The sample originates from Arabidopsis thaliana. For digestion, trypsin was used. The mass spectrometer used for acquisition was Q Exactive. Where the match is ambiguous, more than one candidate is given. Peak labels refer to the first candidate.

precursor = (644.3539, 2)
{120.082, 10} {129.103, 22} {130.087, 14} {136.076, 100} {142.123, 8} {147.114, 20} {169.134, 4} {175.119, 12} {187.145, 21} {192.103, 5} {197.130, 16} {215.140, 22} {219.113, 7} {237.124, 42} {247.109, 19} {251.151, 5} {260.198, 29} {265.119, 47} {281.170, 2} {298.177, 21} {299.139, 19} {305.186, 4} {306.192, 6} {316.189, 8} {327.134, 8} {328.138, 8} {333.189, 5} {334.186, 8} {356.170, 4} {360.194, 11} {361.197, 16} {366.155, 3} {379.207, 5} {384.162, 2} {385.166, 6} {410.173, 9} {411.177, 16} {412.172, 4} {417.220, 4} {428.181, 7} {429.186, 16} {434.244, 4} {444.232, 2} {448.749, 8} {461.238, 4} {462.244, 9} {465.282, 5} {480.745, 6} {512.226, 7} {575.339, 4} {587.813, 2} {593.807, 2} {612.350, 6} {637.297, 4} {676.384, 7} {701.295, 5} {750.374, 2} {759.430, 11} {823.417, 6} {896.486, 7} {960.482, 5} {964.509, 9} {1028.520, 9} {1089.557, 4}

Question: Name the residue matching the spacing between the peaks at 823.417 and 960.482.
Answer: Difference 137.065, in line with histidine (H) (residue mass 137.059).

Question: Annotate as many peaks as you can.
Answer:
129.103 y1-H2O
130.087 y1-NH3
147.114 y1
187.145 a2
197.130 b2-H2O
215.140 b2
260.198 y2
448.749 y8-CH4SO^2
465.282 b4
480.745 y8^2
575.339 y5
587.813 y10^2
612.350 precursor-CH4SO^2
676.384 y6
759.430 y7-CH4SO
823.417 y7
896.486 y8-CH4SO
960.482 y8
964.509 b9-CH4SO
1028.520 b9

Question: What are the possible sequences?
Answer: ITLHM(ox)TSLDLK
Confidence: 0.99

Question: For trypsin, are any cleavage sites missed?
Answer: None present.

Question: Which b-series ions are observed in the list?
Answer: b2, b4 and b9.

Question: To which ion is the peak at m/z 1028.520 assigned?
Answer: The peak at m/z 1028.520 is assigned to b9, which represents the first 9 residues (ITLHMTSLD), charge 1+.

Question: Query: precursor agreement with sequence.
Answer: Using the theoretical m/z of 644.3525, one obtains an error of +2.2 ppm.